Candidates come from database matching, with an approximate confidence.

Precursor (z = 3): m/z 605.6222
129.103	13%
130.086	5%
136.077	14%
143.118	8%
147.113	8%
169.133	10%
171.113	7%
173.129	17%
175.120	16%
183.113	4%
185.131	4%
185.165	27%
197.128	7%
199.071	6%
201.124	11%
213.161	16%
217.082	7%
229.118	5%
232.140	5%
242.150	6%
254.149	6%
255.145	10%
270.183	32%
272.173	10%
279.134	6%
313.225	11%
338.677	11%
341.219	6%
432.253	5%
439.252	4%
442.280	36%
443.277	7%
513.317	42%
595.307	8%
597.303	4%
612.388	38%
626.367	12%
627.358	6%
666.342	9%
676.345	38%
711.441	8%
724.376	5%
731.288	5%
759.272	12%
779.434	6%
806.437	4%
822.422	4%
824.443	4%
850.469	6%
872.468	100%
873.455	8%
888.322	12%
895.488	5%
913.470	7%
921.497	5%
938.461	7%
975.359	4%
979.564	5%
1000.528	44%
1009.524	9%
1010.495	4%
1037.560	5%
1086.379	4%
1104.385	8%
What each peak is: 175.120 y1; 272.173 y2; 442.280 y4; 513.317 y5; 612.388 y6; 759.272 b7; 888.322 b8; 975.359 b9; 1104.385 b10; 255.145 y2-NH3; 1086.379 b10-H2O; 242.150 int(AGI); 270.183 int(VVA); 341.219 int(VAGI)
Assignment: GQDHC[Trioxidation]GIESEVVAGIPR 80%; or something unlisted 20%

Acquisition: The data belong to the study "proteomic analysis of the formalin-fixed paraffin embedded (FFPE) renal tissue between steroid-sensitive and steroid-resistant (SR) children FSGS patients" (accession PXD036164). The origin of the sample is Homo sapiens. Recorded for this sample: material: kidney biopsy, formalin-fixed paraffin-embedded; clinical group: focal segmental glomerulosclerosis (children). Peptides were produced with trypsin as the protease. Fragmentation: HCD; instrument: Q Exactive HF.